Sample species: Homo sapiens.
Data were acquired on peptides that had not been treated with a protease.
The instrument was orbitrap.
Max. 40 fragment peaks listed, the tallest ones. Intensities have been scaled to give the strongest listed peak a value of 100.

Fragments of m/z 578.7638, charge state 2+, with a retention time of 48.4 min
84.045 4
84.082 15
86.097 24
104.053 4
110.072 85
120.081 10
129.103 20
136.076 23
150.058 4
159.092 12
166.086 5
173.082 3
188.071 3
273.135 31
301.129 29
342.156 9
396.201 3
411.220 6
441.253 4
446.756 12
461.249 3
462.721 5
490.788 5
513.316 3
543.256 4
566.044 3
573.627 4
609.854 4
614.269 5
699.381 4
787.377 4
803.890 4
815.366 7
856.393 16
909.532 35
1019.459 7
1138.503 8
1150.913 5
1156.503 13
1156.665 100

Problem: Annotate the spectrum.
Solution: 342.156 y2 +HW, 614.269 y5 +TGN, 856.393 y7 +LE, 1019.459 y8 +Y, 301.129 b2 +HY, 543.256 b4 +LE, 815.366 b7 +TGN, 396.201 b3-H2O, 273.135 a2, 787.377 a7, 84.045 immonium E-H2O, 86.097 immonium L/I, 110.072 immonium H, 136.076 immonium Y, 159.092 immonium W

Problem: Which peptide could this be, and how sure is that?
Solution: HYLETGNHW, high, 98%

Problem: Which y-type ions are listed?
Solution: y2, y5, y7 and y8.

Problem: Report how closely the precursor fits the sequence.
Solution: With a calculated m/z of 578.7622, the error comes to +2.8 ppm.

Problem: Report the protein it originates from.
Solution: Complement C5 (C5, P01031), residues 1023 to 1031.

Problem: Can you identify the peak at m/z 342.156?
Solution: You are looking at y2 at m/z 342.156, which corresponds to the last 2 residues (HW), charge 1+.